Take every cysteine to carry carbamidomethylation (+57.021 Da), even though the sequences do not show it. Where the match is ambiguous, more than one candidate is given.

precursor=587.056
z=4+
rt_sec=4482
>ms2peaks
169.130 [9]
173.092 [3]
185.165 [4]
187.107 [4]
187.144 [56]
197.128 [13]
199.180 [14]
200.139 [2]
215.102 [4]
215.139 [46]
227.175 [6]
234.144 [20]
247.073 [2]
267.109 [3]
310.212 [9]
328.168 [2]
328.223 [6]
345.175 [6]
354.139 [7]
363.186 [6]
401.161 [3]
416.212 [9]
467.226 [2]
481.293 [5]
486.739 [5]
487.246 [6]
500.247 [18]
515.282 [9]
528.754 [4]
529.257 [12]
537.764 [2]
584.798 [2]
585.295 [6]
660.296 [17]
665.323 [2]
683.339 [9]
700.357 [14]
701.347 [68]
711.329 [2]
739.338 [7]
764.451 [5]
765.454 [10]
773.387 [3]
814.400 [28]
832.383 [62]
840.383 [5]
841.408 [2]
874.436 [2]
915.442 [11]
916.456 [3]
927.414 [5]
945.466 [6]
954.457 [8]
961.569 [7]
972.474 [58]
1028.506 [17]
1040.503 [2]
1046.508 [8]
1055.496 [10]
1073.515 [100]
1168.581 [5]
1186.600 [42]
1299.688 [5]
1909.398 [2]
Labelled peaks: 234.144 [y2], 363.186 [y3], 500.247 [y4], 700.357 [y6], 814.400 [y7], 915.442 [y8], 972.474 [y9], 486.739 [y9++], 1073.515 [y10], 1186.600 [y11], 1299.688 [y12], 173.092 [b2], 416.212 [b4], 515.282 [b5], 701.347 [b7], 832.383 [b8], 945.466 [b9], 1046.508 [b10], 345.175 [y3-H2O], 954.457 [y9-H2O], 1055.496 [y10-H2O], 528.754 [y10-NH3++], 1168.581 [y11-H2O], 584.798 [y11-H2O++], 585.295 [y11-NH3++], 683.339 [b7-H2O], 1028.506 [b10-H2O], 187.107 [int DV-CO], 187.144 [int LT-CO], 197.128 [int LT-H2O], 199.180 [int LL-CO], 200.139 [int AK], 215.102 [int DV], 215.139 [int LT], 227.175 [int LL], 247.073 [int DM], 267.109 [int HE], 310.212 [int LTL-H2O], 328.223 [int LTL], 354.139 [int SHE], 467.226 [int LSHE]
Candidate: TAKDVADMLTLLTGTNLSHESK
Assignment confidence: 99%
Modified residues: none
Formula: C99H169N27O36S
Monoisotopic mass: 2344.1944 Da
Explained intensity: 86%
Species: Sordaria macrospora
Observed mass: 2344.195 Da

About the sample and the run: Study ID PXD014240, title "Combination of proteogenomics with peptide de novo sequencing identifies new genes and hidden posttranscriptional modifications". Sampled organism(s): Sordaria macrospora. Sample details: strain: R19027 (wild type); genotype: wild type; genome: PRJNA391581; material: mycelium; time: 7 days; medium: BMM liquid medium; method: trypsin digestion, pH 8. For digestion, trypsin was used.